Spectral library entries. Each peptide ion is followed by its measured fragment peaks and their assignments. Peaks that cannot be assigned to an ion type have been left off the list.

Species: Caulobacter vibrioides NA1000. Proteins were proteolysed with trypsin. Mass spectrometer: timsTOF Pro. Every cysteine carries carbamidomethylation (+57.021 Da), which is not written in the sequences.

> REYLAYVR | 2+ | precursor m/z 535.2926
1069.579|1000 (precursor);913.479|27 (y7);895.468|16 (b7);867.468|26 (a7);796.397|41 (b6);784.434|25 (y6);779.370|18 (b6-NH3);768.407|16 (a6)
633.335|51 (b5);621.375|15 (y5);616.304|23 (b5-NH3);605.342|13 (a5);562.297|12 (b4);508.286|18 (y4)
Estimated probability: 0.99

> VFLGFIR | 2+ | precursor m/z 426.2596
752.444|239 (y6);605.374|1000 (y5);588.349|64 (y5-NH3);492.291|449 (y4);435.269|34 (y3);418.247|15 (y3-NH3);318.180|54 (internal FLG);288.205|19 (y2)
271.173|44 (y2-NH3);261.159|15 (internal FL);247.141|11 (b2);219.149|12 (a2)
Estimated probability: 0.99

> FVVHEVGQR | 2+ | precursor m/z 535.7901
1070.575|715 (precursor);923.505|96 (y8);896.453|37 (b8);824.436|812 (y7);807.408|25 (y7-NH3);725.367|1000 (y6);711.386|27 (b6);708.344|48 (y6-NH3)
707.356|30 (y6-H2O);612.308|33 (b5);588.310|517 (y5);570.301|36 (y5-H2O);526.778|15 (precursor-H2O²⁺);465.242|17 (internal VVHE);459.267|326 (y4);442.245|32 (y4-NH3)
366.177|129 (internal VHE);360.198|121 (y3);348.167|14 (internal VHE-H2O);346.213|19 (b3);343.171|50 (y3-NH3);267.107|17 (internal HE);247.145|57 (b2);239.114|23 (internal HE-CO)
237.134|40 (internal VH);219.149|104 (a2)
Estimated probability: 0.99